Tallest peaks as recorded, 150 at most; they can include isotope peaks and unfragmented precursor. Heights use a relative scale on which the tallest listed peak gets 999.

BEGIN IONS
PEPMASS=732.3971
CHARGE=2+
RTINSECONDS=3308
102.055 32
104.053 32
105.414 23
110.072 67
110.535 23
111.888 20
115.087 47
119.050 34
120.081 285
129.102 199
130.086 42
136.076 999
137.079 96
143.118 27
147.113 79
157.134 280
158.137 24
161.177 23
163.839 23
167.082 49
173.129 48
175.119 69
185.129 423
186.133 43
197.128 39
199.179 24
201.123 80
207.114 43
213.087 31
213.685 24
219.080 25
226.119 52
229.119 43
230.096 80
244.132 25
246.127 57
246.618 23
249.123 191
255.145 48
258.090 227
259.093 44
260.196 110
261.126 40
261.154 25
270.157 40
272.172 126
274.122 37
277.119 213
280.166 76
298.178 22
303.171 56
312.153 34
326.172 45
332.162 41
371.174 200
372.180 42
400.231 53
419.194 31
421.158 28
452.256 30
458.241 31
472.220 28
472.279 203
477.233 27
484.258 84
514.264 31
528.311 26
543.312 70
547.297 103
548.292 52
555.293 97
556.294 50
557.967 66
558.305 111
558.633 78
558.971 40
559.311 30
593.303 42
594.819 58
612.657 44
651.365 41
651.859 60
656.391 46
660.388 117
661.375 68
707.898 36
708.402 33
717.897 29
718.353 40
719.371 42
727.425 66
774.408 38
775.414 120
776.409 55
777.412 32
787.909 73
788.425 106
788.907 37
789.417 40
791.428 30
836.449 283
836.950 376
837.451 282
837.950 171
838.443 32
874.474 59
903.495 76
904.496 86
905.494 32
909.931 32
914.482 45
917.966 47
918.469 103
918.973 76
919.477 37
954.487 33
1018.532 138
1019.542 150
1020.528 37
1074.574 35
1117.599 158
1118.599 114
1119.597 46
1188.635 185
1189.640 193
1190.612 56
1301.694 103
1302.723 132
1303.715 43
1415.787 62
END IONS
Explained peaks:
147.113 → y1 +K
260.196 → y2 +I
472.279 → y4 +PD
543.312 → y5 +A
656.391 → y6 +L
727.425 → y7 +A
874.474 → y8 +M[Oxidation]
1074.574 → y10 +SI
277.119 → b2 +FE
477.233 → b4 +LS
129.102 → y1-H2O
130.086 → y1-NH3
249.123 → a2
102.055 → imm(E)
104.053 → imm(M)
120.081 → imm(F)
Candidate: FELSIM[Oxidation]ALAPDIK
Confidence: 0.99
Modified residues: oxidation on M6
Elemental formula: C67H110N14O20S
Precursor mass error: +3.8 ppm
Taxon: Anaerostipes caccae
Residues whose order the peaks leave open: F1-E2, P10-D11

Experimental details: The study covers Anaerostipes caccae and Pseudoramibacter alactolyticus. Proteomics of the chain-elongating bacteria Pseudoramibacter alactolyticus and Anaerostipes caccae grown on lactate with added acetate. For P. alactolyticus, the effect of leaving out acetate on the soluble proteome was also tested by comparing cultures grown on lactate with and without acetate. For digestion, trypsin was used. Acquired on Q Exactive with HCD.